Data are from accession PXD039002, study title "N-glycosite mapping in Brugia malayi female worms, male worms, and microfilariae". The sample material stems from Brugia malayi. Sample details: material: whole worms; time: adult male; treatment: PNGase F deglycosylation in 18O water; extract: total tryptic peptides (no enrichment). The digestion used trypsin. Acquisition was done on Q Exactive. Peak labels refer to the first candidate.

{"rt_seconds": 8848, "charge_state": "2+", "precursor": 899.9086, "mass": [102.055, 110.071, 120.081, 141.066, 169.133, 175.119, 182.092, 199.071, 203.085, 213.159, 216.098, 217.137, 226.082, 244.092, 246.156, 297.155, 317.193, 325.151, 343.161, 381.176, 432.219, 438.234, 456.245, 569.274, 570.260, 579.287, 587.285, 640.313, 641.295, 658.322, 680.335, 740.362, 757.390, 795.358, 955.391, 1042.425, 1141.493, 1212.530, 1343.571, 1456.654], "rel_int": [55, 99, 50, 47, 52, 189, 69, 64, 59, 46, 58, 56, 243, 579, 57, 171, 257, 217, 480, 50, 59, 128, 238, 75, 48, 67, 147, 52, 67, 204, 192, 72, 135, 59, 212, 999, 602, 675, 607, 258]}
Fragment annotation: 1042.425 (y9), 1212.530 (y11), 1343.571 (y12), 1141.493 (y10), 244.092 (b2), 343.161 (b3), 1456.654 (y13), 317.193 (y3), 226.082 (b2-H2O), 456.245 (b4), 325.151 (b3-H2O), 955.391 (y8), 658.322 (b6), 680.335 (y6), 175.119 (y1), 587.285 (b5), 757.390 (b7), 438.234 (b4-H2O), 569.274 (b5-H2O), 740.362 (b7-NH3), 641.295 (b6-NH3), 579.287 (y5), 795.358 (y7), 432.219 (y4), 203.085 (int MA), 216.098 (a2), 246.156 (y2), 102.055 (a1), 640.313 (b6-H2O), 120.081 (imm(F)), 570.260 (b5-NH3), 213.159 (int VL)
Peptide candidates:
1. ENVLMAVSC(cam)DTFDAAR: secure
Elemental formula: C74H119N21O27S2
Cleavages seen: 14 of 15
Protein: Major sperm protein (Bm5393, A0A0J9XQ06)
Position in protein: 67-82
Species: Brugia malayi
Precursor neutral mass: 1797.803 Da